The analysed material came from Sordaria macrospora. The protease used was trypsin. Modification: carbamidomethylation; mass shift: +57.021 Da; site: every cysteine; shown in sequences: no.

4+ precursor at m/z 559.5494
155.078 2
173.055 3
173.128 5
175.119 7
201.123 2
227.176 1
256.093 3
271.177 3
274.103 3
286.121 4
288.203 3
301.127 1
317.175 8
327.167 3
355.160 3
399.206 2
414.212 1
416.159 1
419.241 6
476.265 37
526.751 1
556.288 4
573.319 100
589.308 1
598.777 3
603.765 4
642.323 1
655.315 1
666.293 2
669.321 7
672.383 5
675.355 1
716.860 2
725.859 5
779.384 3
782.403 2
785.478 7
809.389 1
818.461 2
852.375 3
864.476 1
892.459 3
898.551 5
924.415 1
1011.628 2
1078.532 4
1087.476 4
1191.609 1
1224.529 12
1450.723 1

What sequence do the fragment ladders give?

The precursor ion at m/z 559.5494 carries charge 4+, so its neutral mass is 2234.168 Da.

y series, read from the C-terminus, starting from water plus a proton (19.018):
y1 175.119: +156.101 = R
y2 288.203: +113.084 = L/I
y3 419.241: +131.038 = M
y4 476.265: +57.024 = G
y5 573.319: +97.054 = P
y6 672.383: +99.064 = V
y7 785.478: +113.095 = L/I
y8 898.551: +113.073 = L/I
y9 1011.628: +113.077 = L/I
MH+ - last y ion: 1223.55 = an unresolved gap

We read the b series from the N-terminus, starting from a proton (1.007):
b2 173.055: +172.048 = perhaps D + G (order unknown)
b3 274.103: +101.048 = T
b? 809.389: +535.286 = an unresolved gap
b? 924.415: +115.026 = D
b? 1087.476: +163.061 = Y
b? 1224.529: +137.053 = H

These singly charged ions give only part of the sequence: {172.048}T{535.286}DYHLLLVPGMLR. Each L may be isoleucine.

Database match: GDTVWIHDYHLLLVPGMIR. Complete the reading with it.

172.048 = GD (calculated 172.048)
535.286 = VWIH (calculated 535.291)
Whole peptide: calculated 2234.167 Da, measured 2234.168.

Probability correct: 0.99
Annotated peaks: 173.055 (b2+); 173.128 (int(TV-CO)); 175.119 (y1+); 201.123 (int(TV)); 227.176 (int(LL)); 256.093 (b3-H2O+); 271.177 (y2-NH3+); 274.103 (b3+); 286.121 (int(PGM)); 288.203 (y2+); 301.127 (int(YH)); 355.160 (b4-H2O+); 399.206 (int(PGMI)); 414.212 (int(YHL)); 416.159 (int(HDY)); 419.241 (y3+); 476.265 (y4+); 556.288 (y5-NH3+); 573.319 (y5+); 603.765 (b10-H2O++); 669.321 (b11++); 672.383 (y6+); 716.860 (b12-H2O++); 725.859 (b12++); 782.403 (b13++); 785.478 (y7+); 809.389 (b7+); 898.551 (y8+); 924.415 (b8+); 1011.628 (y9+); 1087.476 (b9+); 1224.529 (b10+); 1450.723 (b12+)